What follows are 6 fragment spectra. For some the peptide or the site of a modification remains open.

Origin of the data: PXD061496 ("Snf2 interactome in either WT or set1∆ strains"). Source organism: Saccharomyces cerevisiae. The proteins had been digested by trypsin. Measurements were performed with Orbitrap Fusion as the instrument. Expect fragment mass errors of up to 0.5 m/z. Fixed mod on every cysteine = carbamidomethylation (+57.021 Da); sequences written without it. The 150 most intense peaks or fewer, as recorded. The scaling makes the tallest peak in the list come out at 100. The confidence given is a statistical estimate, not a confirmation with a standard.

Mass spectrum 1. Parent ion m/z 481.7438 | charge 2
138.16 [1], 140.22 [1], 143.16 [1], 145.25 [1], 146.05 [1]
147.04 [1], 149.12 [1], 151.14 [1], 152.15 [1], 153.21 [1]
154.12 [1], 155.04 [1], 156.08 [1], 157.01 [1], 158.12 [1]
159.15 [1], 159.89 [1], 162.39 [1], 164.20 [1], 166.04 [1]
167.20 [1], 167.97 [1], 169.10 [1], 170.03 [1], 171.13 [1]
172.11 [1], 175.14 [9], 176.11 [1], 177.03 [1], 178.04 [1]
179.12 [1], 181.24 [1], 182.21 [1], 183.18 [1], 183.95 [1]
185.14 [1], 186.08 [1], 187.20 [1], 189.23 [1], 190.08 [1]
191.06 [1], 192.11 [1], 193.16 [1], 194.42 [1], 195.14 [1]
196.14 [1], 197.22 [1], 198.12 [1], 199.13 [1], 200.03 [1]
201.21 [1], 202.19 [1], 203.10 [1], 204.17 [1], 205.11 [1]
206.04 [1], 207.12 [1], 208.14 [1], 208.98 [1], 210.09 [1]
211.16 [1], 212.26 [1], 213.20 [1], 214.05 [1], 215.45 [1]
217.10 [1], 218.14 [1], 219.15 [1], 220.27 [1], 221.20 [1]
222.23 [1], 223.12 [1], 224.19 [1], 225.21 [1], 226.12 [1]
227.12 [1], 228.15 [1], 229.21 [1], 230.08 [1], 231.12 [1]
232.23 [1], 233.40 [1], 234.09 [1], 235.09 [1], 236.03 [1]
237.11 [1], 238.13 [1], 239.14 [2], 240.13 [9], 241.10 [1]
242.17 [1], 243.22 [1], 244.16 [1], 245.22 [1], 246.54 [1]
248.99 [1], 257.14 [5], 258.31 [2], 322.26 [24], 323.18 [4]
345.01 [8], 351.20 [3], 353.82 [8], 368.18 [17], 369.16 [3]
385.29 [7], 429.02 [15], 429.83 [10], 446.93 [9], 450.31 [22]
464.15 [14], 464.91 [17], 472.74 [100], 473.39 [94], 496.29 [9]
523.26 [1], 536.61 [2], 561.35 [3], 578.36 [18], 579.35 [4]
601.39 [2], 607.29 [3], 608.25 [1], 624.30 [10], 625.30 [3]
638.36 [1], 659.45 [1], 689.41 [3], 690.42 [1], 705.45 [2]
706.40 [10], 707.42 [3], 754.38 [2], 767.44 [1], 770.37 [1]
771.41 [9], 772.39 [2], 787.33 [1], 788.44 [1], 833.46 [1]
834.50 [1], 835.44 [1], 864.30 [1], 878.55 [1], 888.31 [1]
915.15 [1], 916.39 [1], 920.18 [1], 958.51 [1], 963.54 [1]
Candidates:
- QQQQQFR - near certain, 98%
Calculated monoisotopic mass: 961.4730 Da
From protein: SWI/SNF chromatin-remodeling complex subunit SNF5 (SNF5, P18480)
Protein's organism: Saccharomyces cerevisiae
Matched peaks: 175.14 = y1 | 240.13 = b2-NH3 | 257.14 = b2 | 322.26 = y2 | 353.82 = y5++ | 368.18 = b3-NH3 | 369.16 = b3-NH3 isotope | 385.29 = b3 | 450.31 = y3 | 472.74 = precursor-H2O++ | 496.29 = b4-NH3 | 561.35 = y4-NH3 | 578.36 = y4 | 579.35 = y4 isotope | 624.30 = b5-NH3 | 625.30 = b5-NH3 isotope | 689.41 = y5-NH3 | 690.42 = y5-NH3 isotope | 706.40 = y5 | 707.42 = y5 isotope | 771.41 = b6-NH3 | 772.39 = b6-NH3 isotope

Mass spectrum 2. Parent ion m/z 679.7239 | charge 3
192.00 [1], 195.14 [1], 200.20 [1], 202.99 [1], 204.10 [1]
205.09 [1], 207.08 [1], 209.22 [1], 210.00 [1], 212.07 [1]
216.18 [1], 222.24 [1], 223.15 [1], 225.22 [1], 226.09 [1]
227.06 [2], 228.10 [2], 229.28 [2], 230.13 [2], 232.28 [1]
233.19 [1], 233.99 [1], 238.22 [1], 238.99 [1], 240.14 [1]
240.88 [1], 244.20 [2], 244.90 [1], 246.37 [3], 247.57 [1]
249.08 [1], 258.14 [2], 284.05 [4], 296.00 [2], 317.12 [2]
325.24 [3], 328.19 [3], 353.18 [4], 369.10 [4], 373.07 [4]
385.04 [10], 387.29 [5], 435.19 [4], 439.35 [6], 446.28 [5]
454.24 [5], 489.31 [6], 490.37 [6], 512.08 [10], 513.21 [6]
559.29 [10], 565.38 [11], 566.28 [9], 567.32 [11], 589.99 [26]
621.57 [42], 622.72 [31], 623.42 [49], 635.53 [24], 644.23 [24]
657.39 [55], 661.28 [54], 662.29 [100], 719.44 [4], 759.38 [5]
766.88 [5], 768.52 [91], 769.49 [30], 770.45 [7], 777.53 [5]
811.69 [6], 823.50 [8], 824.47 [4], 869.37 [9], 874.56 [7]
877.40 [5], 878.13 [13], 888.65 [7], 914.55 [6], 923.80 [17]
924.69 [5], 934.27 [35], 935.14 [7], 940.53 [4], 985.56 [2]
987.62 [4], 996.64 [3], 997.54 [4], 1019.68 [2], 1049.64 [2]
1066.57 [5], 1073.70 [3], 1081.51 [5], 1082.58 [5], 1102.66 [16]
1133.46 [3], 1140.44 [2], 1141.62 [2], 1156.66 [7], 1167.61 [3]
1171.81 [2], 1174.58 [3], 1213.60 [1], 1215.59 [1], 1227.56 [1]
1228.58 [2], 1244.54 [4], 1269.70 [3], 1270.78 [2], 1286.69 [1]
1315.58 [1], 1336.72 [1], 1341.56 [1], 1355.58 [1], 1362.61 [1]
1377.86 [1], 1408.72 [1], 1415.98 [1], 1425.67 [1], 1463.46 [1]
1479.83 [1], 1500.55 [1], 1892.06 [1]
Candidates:
- AVLYDLLAHCIPANIILK - very likely, 90%
Calculated monoisotopic mass: 2036.1493 Da
From protein: Replication factor C subunit 5 (RFC5, P38251)
Protein's organism: Saccharomyces cerevisiae
Matched peaks: 284.05 = b3 | 385.04 = y7++ | 589.99 = y10++ | 623.42 = y16+++ | 635.53 = b11++ | 657.39 = b6-H2O | 719.44 = b13++ | 768.52 = y7 | 769.49 = y7 isotope | 869.37 = y15-NH3++ | 877.40 = y15++ | 934.27 = y16++ | 996.64 = b9 | 1156.66 = b10 | 1269.70 = b11 | 1270.78 = b11 isotope

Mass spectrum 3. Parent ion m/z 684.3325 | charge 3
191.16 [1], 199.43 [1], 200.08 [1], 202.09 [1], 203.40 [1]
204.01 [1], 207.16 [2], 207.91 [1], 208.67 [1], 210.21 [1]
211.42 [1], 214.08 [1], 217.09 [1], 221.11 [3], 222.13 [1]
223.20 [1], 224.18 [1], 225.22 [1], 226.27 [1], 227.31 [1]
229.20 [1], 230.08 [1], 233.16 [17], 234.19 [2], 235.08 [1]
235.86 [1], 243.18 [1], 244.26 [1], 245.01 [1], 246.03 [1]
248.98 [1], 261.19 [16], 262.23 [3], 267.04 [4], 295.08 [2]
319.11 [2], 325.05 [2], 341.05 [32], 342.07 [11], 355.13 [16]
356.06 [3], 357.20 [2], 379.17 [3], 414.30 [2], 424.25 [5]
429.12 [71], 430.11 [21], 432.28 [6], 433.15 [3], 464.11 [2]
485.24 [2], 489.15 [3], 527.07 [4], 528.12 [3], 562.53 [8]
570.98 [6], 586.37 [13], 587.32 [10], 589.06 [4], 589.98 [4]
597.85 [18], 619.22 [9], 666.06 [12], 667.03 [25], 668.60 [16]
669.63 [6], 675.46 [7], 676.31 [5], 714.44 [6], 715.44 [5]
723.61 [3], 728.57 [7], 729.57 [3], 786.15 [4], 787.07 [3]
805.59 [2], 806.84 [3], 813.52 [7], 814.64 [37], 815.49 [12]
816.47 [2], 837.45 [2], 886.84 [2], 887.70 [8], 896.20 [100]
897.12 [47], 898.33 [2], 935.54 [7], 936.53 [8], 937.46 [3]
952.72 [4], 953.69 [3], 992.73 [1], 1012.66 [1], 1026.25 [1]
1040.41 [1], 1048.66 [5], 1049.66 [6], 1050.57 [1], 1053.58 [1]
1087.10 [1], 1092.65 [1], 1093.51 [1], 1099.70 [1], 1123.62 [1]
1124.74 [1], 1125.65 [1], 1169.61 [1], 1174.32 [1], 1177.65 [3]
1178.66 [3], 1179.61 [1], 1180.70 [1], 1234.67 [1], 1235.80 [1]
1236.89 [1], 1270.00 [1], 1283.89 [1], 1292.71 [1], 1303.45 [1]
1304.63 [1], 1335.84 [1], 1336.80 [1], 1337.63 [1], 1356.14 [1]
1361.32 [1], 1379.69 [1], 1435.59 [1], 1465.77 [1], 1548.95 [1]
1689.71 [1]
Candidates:
- FLYGDGNGKGDNDNGLGPLK - near certain, 98%
Calculated monoisotopic mass: 2049.9756 Da
From protein: SWI/SNF complex subunit SWI3 (SWI3, P32591)
Protein's organism: Saccharomyces cerevisiae
Matched peaks: 233.16 = a2 | 261.19 = b2 | 414.30 = y4 | 424.25 = b3 | 429.12 = y13+++ | 562.53 = b11++ | 597.85 = y18+++ | 668.60 = b13-H2O++ | 728.57 = y15++ | 786.15 = y16++ | 813.52 = y8 | 814.64 = y17++ | 896.20 = y18++ | 935.54 = b9-NH3

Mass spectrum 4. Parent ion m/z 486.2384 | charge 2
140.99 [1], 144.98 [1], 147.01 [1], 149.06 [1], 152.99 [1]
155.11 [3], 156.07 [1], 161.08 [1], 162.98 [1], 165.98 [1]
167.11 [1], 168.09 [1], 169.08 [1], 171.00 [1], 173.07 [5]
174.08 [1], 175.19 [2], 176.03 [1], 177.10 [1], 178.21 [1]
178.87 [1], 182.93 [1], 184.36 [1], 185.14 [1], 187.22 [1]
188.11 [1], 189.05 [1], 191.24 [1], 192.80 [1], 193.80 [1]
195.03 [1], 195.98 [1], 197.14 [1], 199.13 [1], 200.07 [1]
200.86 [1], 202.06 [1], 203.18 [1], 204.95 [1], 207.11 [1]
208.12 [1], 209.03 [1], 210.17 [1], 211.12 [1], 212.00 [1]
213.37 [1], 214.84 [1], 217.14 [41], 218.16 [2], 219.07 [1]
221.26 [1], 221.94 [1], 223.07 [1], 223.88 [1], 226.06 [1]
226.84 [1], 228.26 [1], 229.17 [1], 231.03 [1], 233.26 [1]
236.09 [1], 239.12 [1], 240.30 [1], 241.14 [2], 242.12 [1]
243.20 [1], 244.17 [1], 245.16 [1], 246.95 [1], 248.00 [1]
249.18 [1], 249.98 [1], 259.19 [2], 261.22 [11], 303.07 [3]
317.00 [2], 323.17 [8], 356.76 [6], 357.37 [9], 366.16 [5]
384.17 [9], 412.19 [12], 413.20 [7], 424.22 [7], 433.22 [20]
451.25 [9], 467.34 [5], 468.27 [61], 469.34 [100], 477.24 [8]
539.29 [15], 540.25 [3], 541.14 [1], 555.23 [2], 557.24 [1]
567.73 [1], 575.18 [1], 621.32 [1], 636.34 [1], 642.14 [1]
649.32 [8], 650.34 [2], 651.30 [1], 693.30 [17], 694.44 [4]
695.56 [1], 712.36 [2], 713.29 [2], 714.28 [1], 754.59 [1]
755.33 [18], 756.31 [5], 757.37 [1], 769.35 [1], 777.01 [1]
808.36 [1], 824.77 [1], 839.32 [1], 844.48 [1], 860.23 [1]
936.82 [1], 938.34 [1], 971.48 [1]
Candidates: no peptide assigned

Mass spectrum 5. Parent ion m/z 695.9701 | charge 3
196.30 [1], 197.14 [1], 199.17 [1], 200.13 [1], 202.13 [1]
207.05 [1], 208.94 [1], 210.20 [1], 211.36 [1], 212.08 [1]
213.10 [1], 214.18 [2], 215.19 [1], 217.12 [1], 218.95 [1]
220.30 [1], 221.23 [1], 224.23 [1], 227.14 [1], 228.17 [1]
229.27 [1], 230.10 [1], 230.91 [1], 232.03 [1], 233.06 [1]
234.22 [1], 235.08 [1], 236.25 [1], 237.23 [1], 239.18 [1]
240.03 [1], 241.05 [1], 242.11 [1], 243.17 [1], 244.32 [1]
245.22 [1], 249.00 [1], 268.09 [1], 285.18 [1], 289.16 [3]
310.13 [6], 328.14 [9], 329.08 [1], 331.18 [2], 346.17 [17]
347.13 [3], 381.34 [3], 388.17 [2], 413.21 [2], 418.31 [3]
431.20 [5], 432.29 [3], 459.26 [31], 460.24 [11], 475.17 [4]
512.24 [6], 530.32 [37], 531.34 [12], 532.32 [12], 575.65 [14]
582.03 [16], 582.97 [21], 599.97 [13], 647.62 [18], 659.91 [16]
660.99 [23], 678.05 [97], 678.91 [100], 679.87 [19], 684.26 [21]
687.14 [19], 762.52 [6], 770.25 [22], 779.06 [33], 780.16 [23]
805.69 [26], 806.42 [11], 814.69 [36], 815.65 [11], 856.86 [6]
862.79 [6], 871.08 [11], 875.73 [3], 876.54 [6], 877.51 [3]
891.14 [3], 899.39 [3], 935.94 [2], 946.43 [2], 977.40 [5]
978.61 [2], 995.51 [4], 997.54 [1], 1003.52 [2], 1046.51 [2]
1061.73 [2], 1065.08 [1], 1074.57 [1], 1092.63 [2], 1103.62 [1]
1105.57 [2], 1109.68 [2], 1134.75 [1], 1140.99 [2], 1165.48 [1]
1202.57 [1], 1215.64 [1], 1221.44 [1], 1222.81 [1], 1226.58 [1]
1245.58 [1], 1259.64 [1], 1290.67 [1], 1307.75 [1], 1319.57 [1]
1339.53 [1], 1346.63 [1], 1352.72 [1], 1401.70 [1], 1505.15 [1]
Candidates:
- [Acetyl]-SSEIAYSNTNTNTENENR - near certain, 99%
Calculated monoisotopic mass: 2084.8883 Da
From protein: Transcription regulatory protein SNF11 (SNF11, P38956)
Protein's organism: Saccharomyces cerevisiae
Matched peaks: 289.16 = y2 | 328.14 = b3-H2O | 346.17 = b3 | 418.31 = y3 | 431.20 = a4 | 459.26 = b4 | 460.24 = b4 isotope | 512.24 = b5-H2O | 530.32 = b5 | 531.34 = b5 isotope | 532.32 = y4 | 779.06 = y13++ | 814.69 = y14++ | 871.08 = y15++ | 899.39 = b16++ | 995.51 = b9

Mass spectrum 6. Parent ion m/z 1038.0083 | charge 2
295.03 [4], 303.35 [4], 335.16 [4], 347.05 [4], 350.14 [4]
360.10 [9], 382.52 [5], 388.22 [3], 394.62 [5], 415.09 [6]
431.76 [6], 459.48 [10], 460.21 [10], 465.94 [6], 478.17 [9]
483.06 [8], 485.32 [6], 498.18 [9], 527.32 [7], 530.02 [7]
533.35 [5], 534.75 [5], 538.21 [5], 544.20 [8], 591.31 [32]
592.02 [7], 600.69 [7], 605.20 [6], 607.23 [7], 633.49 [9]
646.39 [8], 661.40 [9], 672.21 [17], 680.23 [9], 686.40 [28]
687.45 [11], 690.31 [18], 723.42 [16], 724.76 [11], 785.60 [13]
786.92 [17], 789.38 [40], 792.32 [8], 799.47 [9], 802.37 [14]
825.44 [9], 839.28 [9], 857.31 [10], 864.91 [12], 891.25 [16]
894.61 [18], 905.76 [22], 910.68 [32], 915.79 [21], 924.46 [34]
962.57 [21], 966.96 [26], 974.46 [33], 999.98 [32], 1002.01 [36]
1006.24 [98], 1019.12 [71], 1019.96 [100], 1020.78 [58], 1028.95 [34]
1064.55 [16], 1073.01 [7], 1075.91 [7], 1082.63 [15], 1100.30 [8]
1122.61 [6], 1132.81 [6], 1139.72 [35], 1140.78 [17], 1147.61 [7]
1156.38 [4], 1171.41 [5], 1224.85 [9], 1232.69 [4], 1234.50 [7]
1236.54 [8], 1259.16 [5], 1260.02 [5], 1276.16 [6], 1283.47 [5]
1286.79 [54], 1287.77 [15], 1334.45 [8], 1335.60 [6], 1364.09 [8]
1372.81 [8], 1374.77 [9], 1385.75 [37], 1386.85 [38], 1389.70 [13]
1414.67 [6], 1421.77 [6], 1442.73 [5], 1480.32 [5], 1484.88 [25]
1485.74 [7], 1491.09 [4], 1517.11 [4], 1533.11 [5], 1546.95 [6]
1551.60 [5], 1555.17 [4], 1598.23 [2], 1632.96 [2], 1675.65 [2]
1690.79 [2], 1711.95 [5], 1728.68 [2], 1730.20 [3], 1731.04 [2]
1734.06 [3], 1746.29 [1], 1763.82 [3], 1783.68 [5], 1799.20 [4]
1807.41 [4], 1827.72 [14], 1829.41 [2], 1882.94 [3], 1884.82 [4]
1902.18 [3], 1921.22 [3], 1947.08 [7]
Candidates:
- [Acetyl]-SM[Oxidation]SNIVVFGGDSHPELVTK - near certain, 99%
Calculated monoisotopic mass: 2074.0041 Da
From protein: Ribose-phosphate pyrophosphokinase 5 (PRS5, Q12265)
Protein's organism: Saccharomyces cerevisiae
Matched peaks: 460.21 = b4-H2O or y4 | 478.17 = b4 | 591.31 = b5 | 672.21 = b6-H2O | 686.40 = y6 | 687.45 = y6 isotope | 690.31 = b6 | 789.38 = b7 | 799.47 = y15++ or b15-H2O++ | 864.91 = b16++ | 891.25 = y17-H2O++ | 910.68 = y8 | 1028.95 = precursor-H2O++ | 1064.55 = y10-H2O | 1082.63 = y10 | 1122.61 = y11-NH3 | 1139.72 = y11 | 1140.78 = y11 isotope | 1147.61 = b11-H2O | 1234.50 = b12-H2O | 1286.79 = y12 | 1287.77 = y12 isotope | 1385.75 = y13 | 1386.85 = y13 isotope | 1389.70 = b13 | 1484.88 = y14 | 1485.74 = y14 isotope | 1728.68 = b16 | 1827.72 = b17